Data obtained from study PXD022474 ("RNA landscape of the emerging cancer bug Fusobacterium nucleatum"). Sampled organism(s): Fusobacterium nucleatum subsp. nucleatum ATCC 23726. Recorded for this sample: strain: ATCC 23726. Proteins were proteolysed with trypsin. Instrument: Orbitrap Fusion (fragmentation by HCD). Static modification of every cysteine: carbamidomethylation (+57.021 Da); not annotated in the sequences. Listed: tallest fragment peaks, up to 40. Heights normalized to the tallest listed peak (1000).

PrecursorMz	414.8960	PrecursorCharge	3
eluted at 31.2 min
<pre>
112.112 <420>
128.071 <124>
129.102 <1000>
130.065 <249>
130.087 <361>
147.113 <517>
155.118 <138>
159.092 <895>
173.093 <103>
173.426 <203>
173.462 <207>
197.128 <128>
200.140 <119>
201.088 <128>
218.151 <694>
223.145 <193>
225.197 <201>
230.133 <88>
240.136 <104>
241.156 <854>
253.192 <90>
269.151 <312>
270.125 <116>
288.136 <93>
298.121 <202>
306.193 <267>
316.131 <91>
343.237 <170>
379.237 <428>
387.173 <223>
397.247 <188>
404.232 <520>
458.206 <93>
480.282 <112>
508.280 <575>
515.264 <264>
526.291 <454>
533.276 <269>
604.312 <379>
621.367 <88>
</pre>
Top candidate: [Delta:H(2)C(2)]-ELKEIAEWAK (prob. 90%)
PTMs: an acetaldehyde adduct on the N-terminus
Mass error: +0.5 ppm
Matched intensity: 75%
Bond coverage: 8 of 9
Source protein: N-acetyl sugar amidotransferase (HMPREF0397_1941, D5RFF6)
Measured neutral mass: 1241.666 Da
Ions assigned: 128.071 = a1; 129.102 = y1-H2O; 130.087 = y1-NH3; 147.113 = y1; 159.092 = imm(W); 173.093 = internal AE-CO; 200.140 = y2-H2O; 201.088 = internal AE; 218.151 = y2; 241.156 = a2; 269.151 = b2; 288.136 = internal EW-CO; 298.121 = internal EW-H2O; 316.131 = internal EW; 379.237 = b3-H2O; 397.247 = b3; 404.232 = y3; 458.206 = internal AEWA; 508.280 = b4-H2O; 515.264 = y4-H2O; 526.291 = b4; 533.276 = y4; 604.312 = y5; 621.367 = b5-H2O